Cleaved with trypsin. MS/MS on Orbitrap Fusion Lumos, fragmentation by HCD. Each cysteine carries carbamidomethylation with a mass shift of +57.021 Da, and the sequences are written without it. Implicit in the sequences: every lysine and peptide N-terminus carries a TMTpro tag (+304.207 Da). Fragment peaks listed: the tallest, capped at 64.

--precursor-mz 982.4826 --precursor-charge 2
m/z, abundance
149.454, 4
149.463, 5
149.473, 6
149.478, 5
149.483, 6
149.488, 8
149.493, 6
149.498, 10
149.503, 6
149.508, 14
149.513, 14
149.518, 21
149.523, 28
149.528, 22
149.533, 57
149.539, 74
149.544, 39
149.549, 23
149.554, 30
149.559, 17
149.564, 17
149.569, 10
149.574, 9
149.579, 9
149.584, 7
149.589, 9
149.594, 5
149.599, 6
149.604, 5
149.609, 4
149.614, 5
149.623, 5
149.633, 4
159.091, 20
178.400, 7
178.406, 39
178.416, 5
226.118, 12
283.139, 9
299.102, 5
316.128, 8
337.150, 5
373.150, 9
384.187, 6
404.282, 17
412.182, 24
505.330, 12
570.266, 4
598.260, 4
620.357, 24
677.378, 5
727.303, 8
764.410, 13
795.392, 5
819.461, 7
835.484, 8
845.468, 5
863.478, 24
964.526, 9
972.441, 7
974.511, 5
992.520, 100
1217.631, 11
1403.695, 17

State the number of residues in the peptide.
A total of 16 residues.

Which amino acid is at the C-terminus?
V, valine.

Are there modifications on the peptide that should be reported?
Yes, the peptide has deamidation on N3.

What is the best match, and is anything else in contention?
VTN(deam)GSVEPQGEWEGAV 0.99

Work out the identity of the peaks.
992.52  b7
863.48  b6
620.36  b3
412.18  int EPQG
159.09  imm. W
1403.70  b11
404.28  b1
764.41  b5
505.33  b2
1217.63  b9
283.14  int PQG
964.53  a7
373.15  int GEW
835.48  a6
727.30  int PQGEWE
972.44  y9
974.51  b7-18
677.38  b4
845.47  b6-18
598.26  int PQGEW

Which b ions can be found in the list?
b1, b2, b3, b4, b5, b6, b7, b9 and b11.